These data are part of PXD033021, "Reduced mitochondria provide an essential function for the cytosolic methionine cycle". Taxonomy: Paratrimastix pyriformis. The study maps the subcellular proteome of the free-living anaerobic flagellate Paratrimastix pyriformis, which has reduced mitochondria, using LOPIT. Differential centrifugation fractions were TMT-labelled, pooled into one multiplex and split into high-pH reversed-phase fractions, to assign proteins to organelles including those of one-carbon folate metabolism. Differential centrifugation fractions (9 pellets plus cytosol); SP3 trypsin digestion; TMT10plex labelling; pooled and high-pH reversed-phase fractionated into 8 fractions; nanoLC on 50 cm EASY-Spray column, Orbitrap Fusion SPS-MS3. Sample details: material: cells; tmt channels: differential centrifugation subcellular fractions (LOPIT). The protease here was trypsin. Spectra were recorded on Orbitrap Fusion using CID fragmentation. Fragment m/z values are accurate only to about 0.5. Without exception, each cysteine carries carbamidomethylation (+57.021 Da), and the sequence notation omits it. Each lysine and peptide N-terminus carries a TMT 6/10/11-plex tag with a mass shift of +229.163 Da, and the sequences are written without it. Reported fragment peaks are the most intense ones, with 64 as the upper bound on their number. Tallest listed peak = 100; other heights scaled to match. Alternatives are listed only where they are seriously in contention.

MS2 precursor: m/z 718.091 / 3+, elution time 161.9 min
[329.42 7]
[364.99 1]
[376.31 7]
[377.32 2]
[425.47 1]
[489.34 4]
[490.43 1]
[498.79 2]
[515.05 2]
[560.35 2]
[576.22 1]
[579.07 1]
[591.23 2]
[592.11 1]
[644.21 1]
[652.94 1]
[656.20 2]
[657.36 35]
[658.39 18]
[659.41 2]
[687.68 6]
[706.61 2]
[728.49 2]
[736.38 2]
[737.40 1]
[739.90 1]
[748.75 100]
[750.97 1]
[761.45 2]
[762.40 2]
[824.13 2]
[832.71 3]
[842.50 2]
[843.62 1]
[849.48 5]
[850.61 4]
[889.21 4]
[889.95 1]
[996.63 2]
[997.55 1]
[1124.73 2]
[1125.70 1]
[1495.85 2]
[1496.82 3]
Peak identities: 376.31 (y1) | 489.34 (y2) | 657.36 (y4) | 329.42 (y4^2+) | 728.49 (y5) | 842.50 (y6) | 736.38 (b4) | 849.48 (b5) | 996.63 (b6) | 591.23 (b8^2+) | 748.75 (b11^2+) | 832.71 (b13^2+) | 889.21 (b14^2+) | 490.43 (y2 13C) | 658.39 (y4 13C) | 737.40 (b4 13C) | 843.62 (y6 13C) | 997.55 (b6 13C)
Sequence: FVFIIFQGENAPALK (confidence 0.99)
Theoretical neutral mass: 2151.2498 Da; Matched intensity: 81%; Bond coverage: 9 of 14; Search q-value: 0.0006; From protein: Actin binding protein (PAPYR_10646, A0ABQ8U8B9); Neutral mass: 2151.251 Da